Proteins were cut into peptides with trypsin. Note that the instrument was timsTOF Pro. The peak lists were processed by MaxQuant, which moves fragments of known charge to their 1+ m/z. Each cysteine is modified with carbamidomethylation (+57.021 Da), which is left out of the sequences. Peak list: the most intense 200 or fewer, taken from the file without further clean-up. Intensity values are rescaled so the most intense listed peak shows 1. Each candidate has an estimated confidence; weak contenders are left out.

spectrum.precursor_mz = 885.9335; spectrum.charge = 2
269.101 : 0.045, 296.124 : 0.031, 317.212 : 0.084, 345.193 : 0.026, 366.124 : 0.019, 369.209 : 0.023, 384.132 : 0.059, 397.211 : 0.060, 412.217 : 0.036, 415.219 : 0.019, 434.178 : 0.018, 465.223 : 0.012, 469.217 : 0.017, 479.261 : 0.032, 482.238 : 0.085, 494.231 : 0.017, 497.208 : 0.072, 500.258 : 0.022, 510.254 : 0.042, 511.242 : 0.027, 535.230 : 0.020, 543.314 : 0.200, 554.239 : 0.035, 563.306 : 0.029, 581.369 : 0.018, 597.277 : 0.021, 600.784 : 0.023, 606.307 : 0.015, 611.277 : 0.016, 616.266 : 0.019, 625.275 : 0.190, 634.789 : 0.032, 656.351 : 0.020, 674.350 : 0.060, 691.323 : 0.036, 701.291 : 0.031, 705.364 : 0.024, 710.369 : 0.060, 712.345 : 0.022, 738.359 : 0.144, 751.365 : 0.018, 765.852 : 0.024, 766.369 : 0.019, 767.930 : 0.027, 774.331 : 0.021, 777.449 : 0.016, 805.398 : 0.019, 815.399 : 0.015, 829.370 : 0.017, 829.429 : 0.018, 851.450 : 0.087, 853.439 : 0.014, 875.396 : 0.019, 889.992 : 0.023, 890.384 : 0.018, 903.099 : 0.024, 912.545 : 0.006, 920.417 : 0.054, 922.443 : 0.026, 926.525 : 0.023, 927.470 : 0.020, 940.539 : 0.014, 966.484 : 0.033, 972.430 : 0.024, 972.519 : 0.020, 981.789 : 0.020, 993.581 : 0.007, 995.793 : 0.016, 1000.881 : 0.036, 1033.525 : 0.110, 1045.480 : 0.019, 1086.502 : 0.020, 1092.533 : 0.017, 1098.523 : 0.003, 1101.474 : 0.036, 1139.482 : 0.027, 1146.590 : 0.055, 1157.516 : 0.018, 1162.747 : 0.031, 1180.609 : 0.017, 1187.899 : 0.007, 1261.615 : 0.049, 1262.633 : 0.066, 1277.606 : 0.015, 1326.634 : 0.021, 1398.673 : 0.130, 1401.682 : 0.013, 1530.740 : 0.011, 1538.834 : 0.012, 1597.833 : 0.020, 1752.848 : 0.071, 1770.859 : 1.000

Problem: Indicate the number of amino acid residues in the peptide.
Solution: The peptide has 16 residues.

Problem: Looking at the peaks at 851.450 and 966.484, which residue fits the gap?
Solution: It works out to 115.034, which fits aspartate (D) (residue mass 115.027).

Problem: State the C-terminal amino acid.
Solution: Lysine, K.

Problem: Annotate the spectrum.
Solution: 317.212 y(3) | 543.314 y(5) | 674.350 y(6) | 805.398 y(7) | 920.417 y(8) | 1033.525 y(9) | 1146.590 y(10) | 1261.615 y(11) | 1398.673 y(12) | 510.254 b(5) | 625.275 b(6) | 738.359 b(7) | 851.450 b(8) | 966.484 b(9) | 656.351 y(6)-H2O | 691.323 y(12)-NH3++ | 597.277 a(6) | 710.369 a(7) | 1770.859 p | 384.132 MHD internal | 479.261 HDIL internal

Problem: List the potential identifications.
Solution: AAVMHDILDMMPEGIK, probability 99%

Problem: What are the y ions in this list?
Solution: y3, y5, y6, y7, y8, y9, y10, y11 and y12.

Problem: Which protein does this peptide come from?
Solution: Pre-mRNA-processing-splicing factor 8 (PRPF8, Q6P2Q9), residues 687 to 702.

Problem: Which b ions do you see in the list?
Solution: b5, b6, b7, b8 and b9.

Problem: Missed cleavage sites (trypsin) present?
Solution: Zero missed sites.